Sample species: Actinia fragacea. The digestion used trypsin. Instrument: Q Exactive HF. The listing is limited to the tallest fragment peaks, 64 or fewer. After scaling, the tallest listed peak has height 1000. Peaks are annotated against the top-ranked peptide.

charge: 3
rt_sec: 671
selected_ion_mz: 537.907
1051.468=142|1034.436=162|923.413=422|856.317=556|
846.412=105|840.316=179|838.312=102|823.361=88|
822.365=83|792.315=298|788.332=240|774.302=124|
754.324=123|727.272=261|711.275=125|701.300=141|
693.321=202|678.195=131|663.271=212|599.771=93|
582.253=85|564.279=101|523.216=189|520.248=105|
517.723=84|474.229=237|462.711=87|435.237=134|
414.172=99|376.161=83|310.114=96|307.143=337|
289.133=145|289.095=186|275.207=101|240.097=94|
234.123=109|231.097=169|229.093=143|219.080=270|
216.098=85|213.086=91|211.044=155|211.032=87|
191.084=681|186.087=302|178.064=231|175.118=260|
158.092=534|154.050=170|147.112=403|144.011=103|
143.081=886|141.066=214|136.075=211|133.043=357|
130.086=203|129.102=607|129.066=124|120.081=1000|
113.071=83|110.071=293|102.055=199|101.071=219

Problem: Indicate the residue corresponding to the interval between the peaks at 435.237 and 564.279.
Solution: The gap equals 129.042 and corresponds to glutamate (E), which has a residue mass of 129.043.

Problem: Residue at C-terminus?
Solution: Lysine, i.e. K.

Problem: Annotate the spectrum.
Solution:
| m/z | ion |
|---|---|
| 101.071 | immonium Q |
| 102.055 | immonium E |
| 120.081 | immonium F |
| 129.102 | y1-H2O |
| 130.086 | y1-NH3 |
| 133.043 | immonium C(cam) |
| 147.112 | y1 |
| 158.092 | a2 |
| 186.087 | b2 |
| 275.207 | y2 |
| 376.161 | int NNF |
| 414.172 | b4 |
| 435.237 | y3 |
| 517.723 | y8-NH3++ |
| 564.279 | y4 |
| 599.771 | y9++ |
| 693.321 | y5 |
| 822.365 | y6 |
| 923.413 | y7 |
| 1034.436 | y8-NH3 |
| 1051.468 | y8 |

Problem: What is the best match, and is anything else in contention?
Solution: NANNFQTEEEC[Carbamidomethyl]KK
ID confidence: very high, 99%

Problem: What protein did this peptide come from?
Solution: BPTI/Kunitz domain-containing protein-like (LOC116302195, A0A6P8IKU1, Actinia tenebrosa), residues 78 to 90.

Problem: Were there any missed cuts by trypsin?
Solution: 1 altogether: after K12.

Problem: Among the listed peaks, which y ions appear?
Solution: y1, y2, y3, y4, y5, y6, y7, y8 and y9.